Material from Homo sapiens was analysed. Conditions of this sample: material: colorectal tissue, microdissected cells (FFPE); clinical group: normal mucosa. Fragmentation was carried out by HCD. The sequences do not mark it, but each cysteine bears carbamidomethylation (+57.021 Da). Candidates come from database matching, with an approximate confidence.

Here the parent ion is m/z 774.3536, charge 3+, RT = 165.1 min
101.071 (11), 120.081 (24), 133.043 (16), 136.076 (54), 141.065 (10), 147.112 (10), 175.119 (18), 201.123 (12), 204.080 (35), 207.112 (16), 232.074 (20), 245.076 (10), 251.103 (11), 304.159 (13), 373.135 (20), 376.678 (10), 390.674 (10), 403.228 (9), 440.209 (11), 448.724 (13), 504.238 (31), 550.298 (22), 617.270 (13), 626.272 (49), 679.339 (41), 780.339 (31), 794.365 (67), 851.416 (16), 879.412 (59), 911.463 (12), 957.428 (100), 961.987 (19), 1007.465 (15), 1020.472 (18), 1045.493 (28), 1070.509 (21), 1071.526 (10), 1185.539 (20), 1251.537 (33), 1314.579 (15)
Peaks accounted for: 175.119 y1, 304.159 y2, 403.228 y3, 550.298 y4, 679.339 y5, 794.365 y6, 957.428 y7, 1070.509 y8, 1185.539 y9, 1314.579 y10, 1045.493 y17(2+), 232.074 b2, 780.339 b7, 390.674 b7(2+), 879.412 b8, 440.209 b8(2+), 1007.465 b9, 504.238 b9(2+), 1251.537 b11, 626.272 b11(2+), 617.270 b11-18(2+), 133.043 a1, 204.080 a2, 851.416 a8, 245.076 internal-ED, 373.135 internal-QED, 101.071 immonium Q, 120.081 immonium F, 136.076 immonium Y
Suggested sequence: CAGSRTFVQEDIYDEFVER
Estimated confidence: 0.99
Precursor mass error: -1.7 ppm | Share of listed intensity explained: 85% | Bond coverage: 13 of 18 | From protein: Aldehyde dehydrogenase, mitochondrial (ALDH2, P05091) | Location: 320-338 | Species: Homo sapiens | Measured neutral mass: 2320.039 Da | Order not fixed by the main ion series: C1-A2, G3-F7